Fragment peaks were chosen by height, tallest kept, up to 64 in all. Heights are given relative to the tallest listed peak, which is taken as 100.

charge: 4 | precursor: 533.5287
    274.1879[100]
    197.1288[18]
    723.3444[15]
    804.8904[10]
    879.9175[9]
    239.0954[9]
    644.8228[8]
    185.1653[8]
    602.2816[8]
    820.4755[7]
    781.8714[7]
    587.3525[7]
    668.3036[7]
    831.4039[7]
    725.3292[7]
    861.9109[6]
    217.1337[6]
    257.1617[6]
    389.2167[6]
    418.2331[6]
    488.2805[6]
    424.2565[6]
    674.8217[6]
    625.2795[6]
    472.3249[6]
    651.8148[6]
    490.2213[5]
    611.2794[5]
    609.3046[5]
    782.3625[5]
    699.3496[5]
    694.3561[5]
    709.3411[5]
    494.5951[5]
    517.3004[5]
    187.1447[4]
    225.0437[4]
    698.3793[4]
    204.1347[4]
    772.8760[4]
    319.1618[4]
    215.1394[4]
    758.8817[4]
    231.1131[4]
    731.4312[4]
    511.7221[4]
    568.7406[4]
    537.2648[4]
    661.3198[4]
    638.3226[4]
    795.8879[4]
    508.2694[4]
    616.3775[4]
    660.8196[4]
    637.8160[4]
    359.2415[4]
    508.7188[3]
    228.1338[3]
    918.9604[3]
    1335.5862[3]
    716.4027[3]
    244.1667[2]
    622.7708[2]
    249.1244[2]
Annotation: 197.1288: b_2; 257.1617: y_2-NH3; 274.1879: y_2; 389.2167: y_3; 424.2565: PVIN internal; 488.2805: y_4; 587.3525: y_5; 699.3496: y_13++; 716.4027: b_7-H2O; 795.8879: y_15-H2O++; 804.8904: y_15++; 861.9109: y_16++
Best candidate: VPVINPNSMAALGIEVVDVR, carrying a calcium ion in place of two protons (+37.947 Da) at an undetermined site
Estimated confidence: 0.40
Alternative assignments: none
Observed mass: 2130.086 Da

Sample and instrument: Urea denaturation, TCEP reduction, chloroacetamide alkylation, LysC and trypsin digestion, C18 stage-tip desalting; nanoLC (C18, 120 min gradient) on Q Exactive, DDA, HCD. Sample conditions: organism: Escherichia coli prey with Bdellovibrio bacteriovorus predator; strain: B. bacteriovorus HD100 Δbd0875 on E. coli S17-1; material: empty bdelloplasts enriched by Percoll gradient; genotype: predator deletion of bd0875 (MIDAS adhesin). Proteins were digested with trypsin. The fragmentation method was HCD, and the measurements were made on Q Exactive.